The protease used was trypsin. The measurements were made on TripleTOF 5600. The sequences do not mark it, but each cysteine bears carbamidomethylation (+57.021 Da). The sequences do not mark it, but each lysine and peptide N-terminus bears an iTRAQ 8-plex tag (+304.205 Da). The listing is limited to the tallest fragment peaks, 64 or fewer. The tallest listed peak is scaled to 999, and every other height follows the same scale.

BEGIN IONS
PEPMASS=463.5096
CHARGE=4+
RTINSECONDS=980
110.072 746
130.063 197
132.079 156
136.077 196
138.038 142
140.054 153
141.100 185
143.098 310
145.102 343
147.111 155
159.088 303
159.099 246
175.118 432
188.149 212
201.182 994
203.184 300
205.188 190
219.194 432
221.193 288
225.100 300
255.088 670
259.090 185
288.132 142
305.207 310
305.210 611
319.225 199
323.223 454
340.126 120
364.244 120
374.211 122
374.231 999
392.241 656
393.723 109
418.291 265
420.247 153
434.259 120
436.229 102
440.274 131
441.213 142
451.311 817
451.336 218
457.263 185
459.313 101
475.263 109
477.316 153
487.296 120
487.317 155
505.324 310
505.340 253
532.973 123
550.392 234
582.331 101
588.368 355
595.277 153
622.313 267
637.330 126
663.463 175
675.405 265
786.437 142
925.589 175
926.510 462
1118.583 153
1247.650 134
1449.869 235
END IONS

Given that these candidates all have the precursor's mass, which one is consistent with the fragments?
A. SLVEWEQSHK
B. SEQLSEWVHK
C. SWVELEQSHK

Candidate A, SLVEWEQSHK. Compare the matched b and y ions: 7 for A, 3 for B and 4 for C.

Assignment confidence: confident, 99%
Peaks accounted for:
| m/z | ion |
|---|---|
| 110.072 | Imm-H |
| 159.088 | Imm-W |
| 305.210 | cleaved tag |
| 364.244 | a_1 |
| 392.241 | b_1 |
| 393.723 | y_4-NH3 2+ |
| 451.311 | y_1 |
| 477.316 | a_2 |
| 487.317 | b_2-H2O |
| 505.324 | b_2 |
| 588.368 | y_2 |
| 675.405 | y_3 |
| 786.437 | y_4-NH3 |
| 1118.583 | y_6 |
| 1247.650 | y_7 |